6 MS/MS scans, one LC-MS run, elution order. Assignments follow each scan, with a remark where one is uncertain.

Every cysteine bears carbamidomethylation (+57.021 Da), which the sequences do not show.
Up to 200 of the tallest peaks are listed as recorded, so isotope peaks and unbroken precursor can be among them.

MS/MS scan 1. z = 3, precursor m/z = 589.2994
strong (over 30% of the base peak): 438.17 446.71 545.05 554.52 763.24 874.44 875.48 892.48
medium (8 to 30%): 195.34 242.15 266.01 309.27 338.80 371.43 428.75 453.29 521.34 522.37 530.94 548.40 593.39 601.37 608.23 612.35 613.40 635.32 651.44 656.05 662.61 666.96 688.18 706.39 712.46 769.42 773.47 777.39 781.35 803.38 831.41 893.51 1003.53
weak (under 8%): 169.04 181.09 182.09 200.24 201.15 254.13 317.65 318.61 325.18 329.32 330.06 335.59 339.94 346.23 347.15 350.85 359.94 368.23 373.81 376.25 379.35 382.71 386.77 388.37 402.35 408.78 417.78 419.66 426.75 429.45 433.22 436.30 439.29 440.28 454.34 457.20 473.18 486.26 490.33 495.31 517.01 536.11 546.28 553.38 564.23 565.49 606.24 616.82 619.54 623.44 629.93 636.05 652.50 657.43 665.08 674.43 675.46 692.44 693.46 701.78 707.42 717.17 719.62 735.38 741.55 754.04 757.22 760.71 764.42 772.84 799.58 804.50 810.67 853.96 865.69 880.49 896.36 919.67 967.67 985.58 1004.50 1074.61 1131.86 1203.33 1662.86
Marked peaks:
* 490.33 = y4
* 706.39 = y6
* 777.39 = y7
* 874.44 = y8
* 1003.53 = y9
* 1074.61 = y10
* 763.24 = y15^2
* 242.15 = b2
* 436.30 = b4
* 635.32 = b6
* 692.44 = b7
* 892.48 = b9
* 446.71 = b9^2
* 495.31 = b10^2
* 530.94 = b11^2
* 781.35 = b15^2
* 521.34 = b15^3
* 831.41 = b16^2
* 554.52 = b16^3
* 601.37 = y5-H2O
* 428.75 = y8-H2O^2
* 1662.86 = y16-H2O
* 675.46 = b7-NH3
* 707.42 = y6 isotope
* 875.48 = y8 isotope
* 893.51 = b9 isotope
* 1004.50 = y9 isotope
Ranked matches:
- [+27.9949]-GRPPKAGAEPASEREVS | 85%
- anything else | 15%
Residues the ladder does not order: G1-R2, K5-A6, S12-E13, R14-E15

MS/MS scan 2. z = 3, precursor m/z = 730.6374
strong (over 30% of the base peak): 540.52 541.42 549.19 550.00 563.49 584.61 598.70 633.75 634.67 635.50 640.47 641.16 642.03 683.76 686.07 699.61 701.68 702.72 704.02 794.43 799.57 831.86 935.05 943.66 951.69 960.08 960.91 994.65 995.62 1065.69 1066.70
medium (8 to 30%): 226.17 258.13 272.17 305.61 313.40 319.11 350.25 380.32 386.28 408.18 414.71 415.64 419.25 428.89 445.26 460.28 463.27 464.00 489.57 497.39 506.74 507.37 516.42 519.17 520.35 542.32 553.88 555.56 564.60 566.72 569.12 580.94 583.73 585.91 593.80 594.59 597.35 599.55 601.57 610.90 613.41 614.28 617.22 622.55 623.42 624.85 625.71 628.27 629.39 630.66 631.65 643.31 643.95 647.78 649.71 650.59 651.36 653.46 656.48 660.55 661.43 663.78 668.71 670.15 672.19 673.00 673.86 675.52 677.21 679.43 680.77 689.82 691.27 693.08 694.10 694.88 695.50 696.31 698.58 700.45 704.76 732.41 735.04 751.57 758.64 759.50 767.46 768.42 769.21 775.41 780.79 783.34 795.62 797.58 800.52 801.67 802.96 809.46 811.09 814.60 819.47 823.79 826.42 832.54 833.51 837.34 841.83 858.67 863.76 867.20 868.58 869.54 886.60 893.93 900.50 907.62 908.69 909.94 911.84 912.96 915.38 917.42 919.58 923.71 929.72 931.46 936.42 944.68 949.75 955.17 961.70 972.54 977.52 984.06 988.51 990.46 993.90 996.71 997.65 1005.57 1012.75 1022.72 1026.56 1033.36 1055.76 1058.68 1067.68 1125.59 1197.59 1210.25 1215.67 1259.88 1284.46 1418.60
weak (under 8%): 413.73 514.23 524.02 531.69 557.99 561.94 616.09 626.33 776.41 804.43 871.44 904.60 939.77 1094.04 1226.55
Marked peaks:
* 419.25 = y4
* 794.43 = y7
* 907.62 = y8
* 994.65 = y9
* 1065.69 = y10
* 630.66 = y12^2
* 767.46 = y14^2
* 831.86 = y15^2
* 960.08 = y17^2
* 272.17 = b2
* 931.46 = b7
* 988.51 = b8
* 1125.59 = b9
* 563.49 = b9^2
* 598.70 = b10^2
* 557.99 = b14^3
* 886.60 = b15^2
* 943.66 = b16^2
* 1022.72 = b18^2
* 640.47 = y17^3 or b5-NH3
* 795.62 = y7 isotope
* 995.62 = y9 isotope
* 1066.70 = y10 isotope
Ranked matches:
- CQ[-17.0265]PCKCNGHASLCNTNTGK | 35%
- CQPCKCN[-17.0265]GHASLCNTNTGK | 35%
- anything else | 30%
These differ only in where the modification sits.

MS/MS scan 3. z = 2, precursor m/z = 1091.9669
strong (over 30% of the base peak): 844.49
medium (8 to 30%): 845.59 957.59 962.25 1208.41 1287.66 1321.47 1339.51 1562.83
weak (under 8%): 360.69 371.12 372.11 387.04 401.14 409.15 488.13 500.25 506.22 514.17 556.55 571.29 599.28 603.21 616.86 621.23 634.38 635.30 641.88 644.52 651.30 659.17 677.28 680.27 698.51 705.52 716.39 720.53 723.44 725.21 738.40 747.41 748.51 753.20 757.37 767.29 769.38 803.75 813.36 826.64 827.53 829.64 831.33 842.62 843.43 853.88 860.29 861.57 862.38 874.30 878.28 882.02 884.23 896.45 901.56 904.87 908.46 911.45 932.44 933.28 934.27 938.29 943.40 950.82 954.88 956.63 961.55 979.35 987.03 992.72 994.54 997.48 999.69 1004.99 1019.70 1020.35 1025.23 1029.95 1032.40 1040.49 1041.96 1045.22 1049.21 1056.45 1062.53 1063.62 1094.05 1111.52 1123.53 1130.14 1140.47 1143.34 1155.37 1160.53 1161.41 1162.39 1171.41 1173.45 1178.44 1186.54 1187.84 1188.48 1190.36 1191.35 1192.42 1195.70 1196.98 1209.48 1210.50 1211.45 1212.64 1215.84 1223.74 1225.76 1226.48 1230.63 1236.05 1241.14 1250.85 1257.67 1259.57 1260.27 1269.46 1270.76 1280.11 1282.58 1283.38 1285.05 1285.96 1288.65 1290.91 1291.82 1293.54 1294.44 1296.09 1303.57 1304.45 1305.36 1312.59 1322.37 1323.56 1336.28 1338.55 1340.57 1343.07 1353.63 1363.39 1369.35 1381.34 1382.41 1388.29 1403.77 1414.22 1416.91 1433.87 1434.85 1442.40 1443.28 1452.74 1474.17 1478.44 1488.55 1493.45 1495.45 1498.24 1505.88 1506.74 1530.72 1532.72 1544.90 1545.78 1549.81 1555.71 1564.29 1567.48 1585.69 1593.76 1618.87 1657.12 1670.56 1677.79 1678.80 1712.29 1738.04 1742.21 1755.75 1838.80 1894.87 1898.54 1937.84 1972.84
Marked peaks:
* 634.38 = y5
* 844.49 = y7
* 957.59 = y8
* 1287.66 = y11
* 1505.88 = y12
* 1562.83 = y13
* 896.45 = b7
* 997.48 = b8
* 1226.48 = b10
* 1339.51 = b11
* 1937.84 = b16
* 1270.76 = y11-NH3
* 603.21 = b5-H2O
* 878.28 = b7-H2O
* 979.35 = b8-H2O
* 1208.41 = b10-H2O
* 1321.47 = b11-H2O
* 635.30 = y5 isotope
* 845.59 = y7 isotope
* 1209.48 = b10-H2O isotope
* 1288.65 = y11 isotope
* 1322.37 = b11-H2O isotope
* 1340.57 = b11 isotope
* 1506.74 = y12 isotope
Ranked matches:
- ECDTDGW[+31.9898]TNDIPICEVVK | 90%
Residues the ladder does not order: E1-D5, N9-D10, P12-I13, C14-V16, V17-K18

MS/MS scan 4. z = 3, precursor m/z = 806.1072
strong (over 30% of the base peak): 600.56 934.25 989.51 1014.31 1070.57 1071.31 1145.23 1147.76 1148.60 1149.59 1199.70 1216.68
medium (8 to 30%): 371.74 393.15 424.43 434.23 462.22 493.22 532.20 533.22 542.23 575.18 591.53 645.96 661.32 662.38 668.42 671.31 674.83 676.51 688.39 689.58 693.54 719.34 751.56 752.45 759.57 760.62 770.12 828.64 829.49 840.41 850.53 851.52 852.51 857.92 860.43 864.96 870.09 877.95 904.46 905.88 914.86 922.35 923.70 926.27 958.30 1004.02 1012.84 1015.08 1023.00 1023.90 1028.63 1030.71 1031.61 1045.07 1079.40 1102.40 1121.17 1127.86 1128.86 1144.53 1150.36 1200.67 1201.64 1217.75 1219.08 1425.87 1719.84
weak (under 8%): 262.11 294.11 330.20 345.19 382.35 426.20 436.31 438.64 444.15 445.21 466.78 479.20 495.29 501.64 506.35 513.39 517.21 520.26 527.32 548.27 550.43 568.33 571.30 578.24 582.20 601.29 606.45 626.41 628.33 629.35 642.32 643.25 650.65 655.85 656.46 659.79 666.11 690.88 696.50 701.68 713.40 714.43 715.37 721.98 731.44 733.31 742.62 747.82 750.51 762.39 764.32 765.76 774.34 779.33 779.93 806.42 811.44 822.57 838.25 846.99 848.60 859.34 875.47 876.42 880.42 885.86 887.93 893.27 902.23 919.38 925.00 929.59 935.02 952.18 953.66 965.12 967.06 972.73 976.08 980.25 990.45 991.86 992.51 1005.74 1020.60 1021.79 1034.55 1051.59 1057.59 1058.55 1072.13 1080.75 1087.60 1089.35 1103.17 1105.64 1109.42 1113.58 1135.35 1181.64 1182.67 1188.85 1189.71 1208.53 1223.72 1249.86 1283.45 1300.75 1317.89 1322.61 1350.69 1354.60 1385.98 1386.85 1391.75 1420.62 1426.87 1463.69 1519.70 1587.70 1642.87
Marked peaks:
* 533.22 = y4
* 661.32 = y5
* 875.47 = y7
* 989.51 = y8
* 1199.70 = y10
* 600.56 = y10^2
* 693.54 = y11^2
* 934.25 = y16^2
* 1014.31 = y17^2
* 1070.57 = y18^2
* 759.57 = b6
* 860.43 = b7
* 1030.71 = b9
* 1216.68 = b10
* 877.95 = b15^2
* 1121.17 = b19^2
* 591.53 = y10-H2O^2
* 629.35 = b5-NH3
* 662.38 = y5 isotope
* 876.42 = y7 isotope
* 990.45 = y8 isotope
* 1031.61 = b9 isotope
* 1200.67 = y10 isotope
* 1217.75 = b10 isotope
Ranked matches:
- KFICPLTGLWPINTLKCTPR picked at isotope +1 | 99%
Residues the ladder does not order: K1-F2, P5-L6, G8-L9, P11-I12, T14-L15, C17-P19

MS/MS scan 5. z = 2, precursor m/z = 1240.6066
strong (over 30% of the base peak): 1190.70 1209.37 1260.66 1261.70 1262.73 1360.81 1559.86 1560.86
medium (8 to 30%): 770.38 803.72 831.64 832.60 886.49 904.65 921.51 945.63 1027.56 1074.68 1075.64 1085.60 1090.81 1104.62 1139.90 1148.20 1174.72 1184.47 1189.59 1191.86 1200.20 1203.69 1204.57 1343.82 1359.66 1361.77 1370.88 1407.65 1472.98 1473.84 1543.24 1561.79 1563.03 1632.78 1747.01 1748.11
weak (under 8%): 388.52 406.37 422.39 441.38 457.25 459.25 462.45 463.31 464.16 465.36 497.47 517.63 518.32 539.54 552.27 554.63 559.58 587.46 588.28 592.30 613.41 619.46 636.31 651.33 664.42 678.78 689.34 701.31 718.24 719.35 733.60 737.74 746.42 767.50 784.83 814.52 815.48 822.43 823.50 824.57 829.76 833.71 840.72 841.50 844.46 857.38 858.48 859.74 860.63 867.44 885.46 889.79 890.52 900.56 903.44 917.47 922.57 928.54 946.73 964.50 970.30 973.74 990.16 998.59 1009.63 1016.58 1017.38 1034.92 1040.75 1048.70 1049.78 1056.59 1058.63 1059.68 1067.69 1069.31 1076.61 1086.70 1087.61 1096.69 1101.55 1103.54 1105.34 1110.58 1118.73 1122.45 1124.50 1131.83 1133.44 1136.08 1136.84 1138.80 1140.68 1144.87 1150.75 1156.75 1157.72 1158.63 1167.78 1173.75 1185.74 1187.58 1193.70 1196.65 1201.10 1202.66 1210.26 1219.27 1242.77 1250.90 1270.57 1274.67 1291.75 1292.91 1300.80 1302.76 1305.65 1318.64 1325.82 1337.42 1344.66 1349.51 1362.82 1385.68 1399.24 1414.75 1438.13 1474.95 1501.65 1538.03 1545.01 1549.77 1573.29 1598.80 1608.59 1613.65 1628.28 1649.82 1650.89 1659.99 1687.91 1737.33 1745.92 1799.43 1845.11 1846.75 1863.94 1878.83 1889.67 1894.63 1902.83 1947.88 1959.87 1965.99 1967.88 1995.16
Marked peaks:
* 587.46 = y6
* 831.64 = y8
* 945.63 = y9
* 1074.68 = y10
* 1189.59 = y11
* 1260.66 = y12
* 1359.66 = y13
* 1472.98 = y14
* 1559.86 = y15
* 1745.92 = y17
* 822.43 = b9
* 921.51 = b10
* 1291.75 = b14
* 1649.82 = b17
* 1747.01 = b18
* 903.44 = b10-H2O
* 904.65 = b10-NH3
* 1104.62 = b12-NH3
* 1202.66 = b13-H2O
* 1203.69 = b13-NH3
* 1274.67 = b14-NH3
* 1632.78 = b17-NH3
* 922.57 = b10 isotope
* 946.73 = y9 isotope
* 1075.64 = y10 isotope
* 1204.57 = b13-NH3 isotope
* 1261.70 = y12 isotope
* 1748.11 = b18 isotope
Ranked matches:
- VSN[+0.9840]GAGTM[+15.9949]SVSLVADENPFAQGALK | 95%
Residues the ladder does not order: V1-M8, A20-K25

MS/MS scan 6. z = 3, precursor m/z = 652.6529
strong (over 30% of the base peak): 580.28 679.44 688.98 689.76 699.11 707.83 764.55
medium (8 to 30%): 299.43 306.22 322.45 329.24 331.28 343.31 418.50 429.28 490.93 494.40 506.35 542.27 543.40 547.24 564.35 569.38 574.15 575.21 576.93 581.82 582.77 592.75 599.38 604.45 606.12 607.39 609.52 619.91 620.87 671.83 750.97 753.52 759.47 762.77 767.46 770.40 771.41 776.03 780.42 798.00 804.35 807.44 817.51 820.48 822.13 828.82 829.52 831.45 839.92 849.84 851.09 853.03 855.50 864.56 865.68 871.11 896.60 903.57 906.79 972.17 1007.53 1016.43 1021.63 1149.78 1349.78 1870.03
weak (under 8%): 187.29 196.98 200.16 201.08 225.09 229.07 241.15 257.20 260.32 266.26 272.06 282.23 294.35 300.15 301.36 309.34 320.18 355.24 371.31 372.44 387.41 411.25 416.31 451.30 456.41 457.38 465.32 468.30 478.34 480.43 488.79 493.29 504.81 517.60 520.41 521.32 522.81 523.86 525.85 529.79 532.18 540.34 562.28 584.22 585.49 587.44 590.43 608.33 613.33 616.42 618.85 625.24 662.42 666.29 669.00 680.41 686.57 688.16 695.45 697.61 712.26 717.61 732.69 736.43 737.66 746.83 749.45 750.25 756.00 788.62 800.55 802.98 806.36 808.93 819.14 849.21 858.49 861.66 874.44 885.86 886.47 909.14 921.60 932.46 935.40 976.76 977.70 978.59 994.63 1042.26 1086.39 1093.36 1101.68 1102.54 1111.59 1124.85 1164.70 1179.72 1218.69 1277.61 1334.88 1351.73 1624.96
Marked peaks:
* 322.45 = y2
* 451.30 = y3
* 580.28 = y4
* 679.44 = y5
* 807.44 = y6
* 935.40 = y7
* 525.85 = y8^2
* 582.77 = y9^2
* 707.83 = y12^2
* 764.55 = y13^2
* 828.82 = y14^2
* 864.56 = y15^2
* 576.93 = y15^3
* 229.07 = b2
* 300.15 = b3
* 429.28 = b4
* 542.27 = b5
* 599.38 = b6
* 1021.63 = b10
* 1149.78 = b11
* 575.21 = b11^2
* 1277.61 = b12
* 688.98 = b13^2
* 753.52 = b14^2
* 662.42 = y5-NH3
* 699.11 = y12-H2O^2
* 282.23 = b3-H2O
* 411.25 = b4-H2O
* 543.40 = b5 isotope
* 680.41 = y5 isotope
Ranked matches:
- [+27.9949]-SLAELGGHLDQQVEEFR | 80%
- S[+27.9949]LAELGGHLDQQVEEFR | 5%
These differ only in where the modification sits.

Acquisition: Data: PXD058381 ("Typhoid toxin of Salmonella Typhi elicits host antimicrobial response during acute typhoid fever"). Sample species: Homo sapiens. Sample details: material: blood plasma, immunodepleted of 14 abundant proteins. Digestion was done with trypsin. MS/MS on LTQ Orbitrap Elite, fragmentation by CID. Low-resolution MS/MS; allow 0.5 m/z on fragment masses.